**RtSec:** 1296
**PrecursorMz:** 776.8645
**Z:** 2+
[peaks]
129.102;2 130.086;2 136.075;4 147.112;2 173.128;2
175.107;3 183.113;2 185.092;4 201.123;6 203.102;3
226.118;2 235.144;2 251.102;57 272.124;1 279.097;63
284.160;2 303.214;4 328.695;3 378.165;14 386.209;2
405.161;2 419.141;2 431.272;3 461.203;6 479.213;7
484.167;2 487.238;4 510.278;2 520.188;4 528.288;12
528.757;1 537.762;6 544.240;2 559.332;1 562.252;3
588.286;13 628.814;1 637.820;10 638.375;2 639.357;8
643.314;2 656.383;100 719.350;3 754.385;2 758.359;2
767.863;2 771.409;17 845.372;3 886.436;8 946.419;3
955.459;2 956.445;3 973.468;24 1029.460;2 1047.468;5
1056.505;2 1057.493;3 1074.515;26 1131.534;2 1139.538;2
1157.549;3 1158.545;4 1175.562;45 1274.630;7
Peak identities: y1 +K at 147.112 | y2 +R at 303.214 | y3 +Q at 431.272 | y4 +Q at 559.332 | y5 +P at 656.383 | y6 +D at 771.409 | y6++ at 386.209 | y7 +D at 886.436 | y8 +S at 973.468 | y8++ at 487.238 | y9 +T at 1074.515 | y9++ at 537.762 | y10 +T at 1175.562 | y10++ at 588.286 | y11 +V at 1274.630 | y11++ at 637.820 | y12++ +Y at 719.350 | b2 +DY at 279.097 | b3 +V at 378.165 | b4 +T at 479.213 | y1-H2O at 129.102 | y1-NH3 at 130.086 | y5-NH3 at 639.357 | y6-NH3 at 754.385 | y8-H2O at 955.459 | y8-NH3 at 956.445 | y9-H2O at 1056.505 | y9-NH3 at 1057.493 | y9-H2O++ at 528.757 | y10-H2O at 1157.549 | y10-NH3 at 1158.545 | y11-H2O++ at 628.814 | b4-H2O at 461.203 | b5-H2O at 562.252 | a2 at 251.102 | parent-H2O++ at 767.863 | int(VT-CO) at 173.128 | int(TT-CO) at 175.107 | int(VT-H2O) at 183.113 | int(TT-H2O) at 185.092 | int(VT) at 201.123 | int(TT) at 203.102 | int(PQ) at 226.118 | int(TTSD) at 405.161 | int(TSDD) at 419.141 | int(PQQR) at 510.278 | imm(Y) at 136.075
Proposed peptide: DYVTTSDDPQQRK (confident, 99%)
Modifications: none
Mass error: -1.3 ppm
Share of listed intensity explained: 91%
Bond coverage: 12 of 12
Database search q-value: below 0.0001
Observed mass: 1551.714 Da

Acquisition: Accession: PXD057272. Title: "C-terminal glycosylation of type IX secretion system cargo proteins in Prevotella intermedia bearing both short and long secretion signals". Material from Prevotella intermedia ATCC 25611 = DSM 20706 was analysed. Experimental condition: strain: ATCC 25611; medium: brain-heart infusion and tryptic soy broth with hemin, vitamin K and cysteine; time: 24 h growth. The proteins had been digested by trypsin. Which instrument? Orbitrap Fusion Lumos.